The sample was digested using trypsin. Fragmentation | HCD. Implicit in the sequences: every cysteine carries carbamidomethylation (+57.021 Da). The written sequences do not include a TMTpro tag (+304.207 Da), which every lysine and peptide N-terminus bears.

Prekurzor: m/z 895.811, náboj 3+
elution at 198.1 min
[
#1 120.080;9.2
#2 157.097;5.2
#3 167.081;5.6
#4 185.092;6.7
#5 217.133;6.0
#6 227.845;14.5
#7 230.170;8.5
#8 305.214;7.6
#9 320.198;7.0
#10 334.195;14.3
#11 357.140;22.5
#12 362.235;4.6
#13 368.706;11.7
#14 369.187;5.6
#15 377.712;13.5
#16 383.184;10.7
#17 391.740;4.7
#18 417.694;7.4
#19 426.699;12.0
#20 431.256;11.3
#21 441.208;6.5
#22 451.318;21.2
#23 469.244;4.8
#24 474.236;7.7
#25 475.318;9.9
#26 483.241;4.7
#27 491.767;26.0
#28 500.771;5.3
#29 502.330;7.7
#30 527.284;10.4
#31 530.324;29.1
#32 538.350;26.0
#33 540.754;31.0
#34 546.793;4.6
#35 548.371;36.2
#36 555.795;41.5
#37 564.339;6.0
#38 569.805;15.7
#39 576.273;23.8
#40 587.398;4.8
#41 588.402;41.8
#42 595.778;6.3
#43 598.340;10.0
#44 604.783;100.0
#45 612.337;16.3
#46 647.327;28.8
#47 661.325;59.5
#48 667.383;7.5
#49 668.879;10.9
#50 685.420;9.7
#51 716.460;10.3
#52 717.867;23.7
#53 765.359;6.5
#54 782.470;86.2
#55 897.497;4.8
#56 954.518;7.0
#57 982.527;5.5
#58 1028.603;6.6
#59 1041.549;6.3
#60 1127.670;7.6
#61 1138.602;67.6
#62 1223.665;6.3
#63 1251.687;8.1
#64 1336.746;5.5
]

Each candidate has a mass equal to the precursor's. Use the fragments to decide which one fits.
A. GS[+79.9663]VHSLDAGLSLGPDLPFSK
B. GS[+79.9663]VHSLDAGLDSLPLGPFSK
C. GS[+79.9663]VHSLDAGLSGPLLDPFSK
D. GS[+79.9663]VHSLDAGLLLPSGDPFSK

Option D, GS[+79.9663]VHSLDAGLLLPSGDPFSK.

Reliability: 99%
Labelled peaks: Imm-F at 120.080, internal PS-CO at 157.097, internal PS-H2O at 167.081, internal PS at 185.092, intact tag at 305.214, b4-H3PO4²⁺ at 334.195, internal PSGD at 357.140, b1 at 362.235, b5-H3PO4²⁺ at 377.712, b4²⁺ at 383.184, y4²⁺ at 391.740, b5-H2O²⁺ at 417.694, b5²⁺ at 426.699, b2-H3PO4 at 431.256, y1 at 451.318, b6-H2O²⁺ at 474.236, b6²⁺ at 483.241, b7-H3PO4²⁺ at 491.767, b8-H3PO4²⁺ at 527.284, b3-H3PO4 at 530.324, y2 at 538.350, b7²⁺ at 540.754, b9-H3PO4²⁺ at 555.795, y8²⁺ at 569.805, b8²⁺ at 576.273, b9-H2O²⁺ at 595.778, b9²⁺ at 604.783, b10-H3PO4²⁺ at 612.337, b10²⁺ at 661.325, b4-H3PO4 at 667.383, b11-H3PO4²⁺ at 668.879, y3 at 685.420, b11²⁺ at 717.867, b4 at 765.359, y4 at 782.470, y5 at 897.497, y6 at 954.518, b7-H3PO4 at 982.527, y7 at 1041.549, y8 at 1138.602, b10-H3PO4 at 1223.665, y9 at 1251.687, b11-H3PO4 at 1336.746